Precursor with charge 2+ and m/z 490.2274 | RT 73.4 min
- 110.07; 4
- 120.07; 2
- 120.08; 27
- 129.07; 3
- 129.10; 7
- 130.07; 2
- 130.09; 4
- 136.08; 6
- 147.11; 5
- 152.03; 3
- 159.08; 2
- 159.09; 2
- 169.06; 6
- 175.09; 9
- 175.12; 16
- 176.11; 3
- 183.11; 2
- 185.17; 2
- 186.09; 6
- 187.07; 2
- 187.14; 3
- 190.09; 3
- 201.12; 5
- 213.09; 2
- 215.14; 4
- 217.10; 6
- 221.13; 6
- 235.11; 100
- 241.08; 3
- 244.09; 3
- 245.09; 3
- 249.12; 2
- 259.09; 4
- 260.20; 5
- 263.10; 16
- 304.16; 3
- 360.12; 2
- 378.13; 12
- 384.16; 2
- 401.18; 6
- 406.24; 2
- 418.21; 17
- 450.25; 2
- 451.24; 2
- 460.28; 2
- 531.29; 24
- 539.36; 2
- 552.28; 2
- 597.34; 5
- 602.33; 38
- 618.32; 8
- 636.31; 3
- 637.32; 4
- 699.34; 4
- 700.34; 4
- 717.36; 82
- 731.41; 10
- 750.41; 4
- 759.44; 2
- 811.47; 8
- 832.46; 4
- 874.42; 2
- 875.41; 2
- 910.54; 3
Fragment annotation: y1 (175.12) | y2 (304.16) | y3 (418.21) | y4 (531.29) | y5 (602.33) | y6 (717.36) | b2 (263.10) | b3 (378.13) | y3-NH3 (401.18) | y6-H2O (699.34) | y6-NH3 (700.34) | b2-H2O (245.09) | b3-H2O (360.12) | a2 (235.11) | internal DA-CO (159.08) | internal DA (187.07) | internal NE (244.09) | immonium F (120.08)
Ranking:
1) DFDALNER (very high, 99%)
Mods: none
Calculated monoisotopic mass: 978.4407 Da
Precursor error: -0.4 ppm
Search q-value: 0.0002
Observed mass: 978.440 Da
Residues whose order the peaks leave open: D1-F2

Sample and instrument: The sample was obtained from Homo sapiens. Sample details: material: immortalized podocytes, streptavidin pulldown; treatment: BioID bait Rac1; genotype: nucleotide-free mutant. Peptides were generated by digestion with trypsin. Measured on Orbitrap Fusion.